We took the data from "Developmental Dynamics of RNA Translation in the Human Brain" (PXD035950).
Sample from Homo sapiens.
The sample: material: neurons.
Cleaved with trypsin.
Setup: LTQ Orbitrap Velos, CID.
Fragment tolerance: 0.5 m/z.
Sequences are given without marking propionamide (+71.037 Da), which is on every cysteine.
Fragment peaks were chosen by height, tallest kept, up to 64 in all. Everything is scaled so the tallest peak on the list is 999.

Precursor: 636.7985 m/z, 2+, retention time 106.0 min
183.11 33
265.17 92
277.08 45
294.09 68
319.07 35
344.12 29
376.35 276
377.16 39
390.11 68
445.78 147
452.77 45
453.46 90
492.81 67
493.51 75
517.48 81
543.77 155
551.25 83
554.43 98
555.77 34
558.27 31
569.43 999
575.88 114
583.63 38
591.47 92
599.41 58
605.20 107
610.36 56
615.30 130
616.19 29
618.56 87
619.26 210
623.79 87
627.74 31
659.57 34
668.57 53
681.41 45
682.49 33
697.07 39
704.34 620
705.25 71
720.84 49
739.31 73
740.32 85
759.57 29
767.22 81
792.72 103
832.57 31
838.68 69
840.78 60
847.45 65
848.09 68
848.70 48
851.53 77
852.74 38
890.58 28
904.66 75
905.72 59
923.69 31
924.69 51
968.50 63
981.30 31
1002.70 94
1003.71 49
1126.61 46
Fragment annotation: y2 294.09, y5 569.43, y9 923.69, b6 591.47, b7 704.34, b8 851.53, b11 1126.61, y5-18 551.25, b9-18 890.58, b7+i 705.25
Interpretation: DFSPSGIFGAFQ [secure, 99%]
Mods: none | Molecular formula: C60H81N13O18 | Theoretical neutral mass: 1271.5823 Da | Precursor mass error: +0.2 ppm | Matched intensity: 36% | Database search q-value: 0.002 | Taxon: Homo sapiens | Neutral mass: 1271.582 Da | Termini: one end was not made by the enzyme | Order not shown by the fragments: D1-S3, P4-G6, G9-A10